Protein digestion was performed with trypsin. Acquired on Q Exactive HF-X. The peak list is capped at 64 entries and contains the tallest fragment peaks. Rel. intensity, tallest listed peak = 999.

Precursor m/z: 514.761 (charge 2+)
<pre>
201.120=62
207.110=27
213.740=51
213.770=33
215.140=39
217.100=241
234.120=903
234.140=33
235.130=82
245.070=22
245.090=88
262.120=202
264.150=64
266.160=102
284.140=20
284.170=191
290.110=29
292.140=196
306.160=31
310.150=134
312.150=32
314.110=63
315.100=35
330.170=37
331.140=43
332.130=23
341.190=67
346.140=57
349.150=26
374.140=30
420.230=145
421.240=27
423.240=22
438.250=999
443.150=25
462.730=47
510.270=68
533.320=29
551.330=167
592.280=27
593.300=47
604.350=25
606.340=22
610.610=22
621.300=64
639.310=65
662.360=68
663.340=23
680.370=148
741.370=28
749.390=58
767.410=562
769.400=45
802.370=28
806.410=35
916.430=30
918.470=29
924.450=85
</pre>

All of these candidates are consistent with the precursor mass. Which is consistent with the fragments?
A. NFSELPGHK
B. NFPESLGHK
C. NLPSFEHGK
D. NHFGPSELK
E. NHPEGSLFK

Final answer: A, NFSELPGHK. b and y ions matched to peaks: 8 for A, 4 for B, 1 for C, 0 for D and 1 for E.

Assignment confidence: 99%
Ions assigned: y2 at 284.170, y3 at 341.190, y4 at 438.250, y5 at 551.330, y6 at 680.370, y7 at 767.410, b2 at 262.120, b3 at 349.150, y2-H2O at 266.160, y6-H2O at 662.360, y6-NH3 at 663.340, y7-H2O at 749.390, b2-NH3 at 245.090, b3-H2O at 331.140, b3-NH3 at 332.130, a2 at 234.120, internal-PGH at 292.140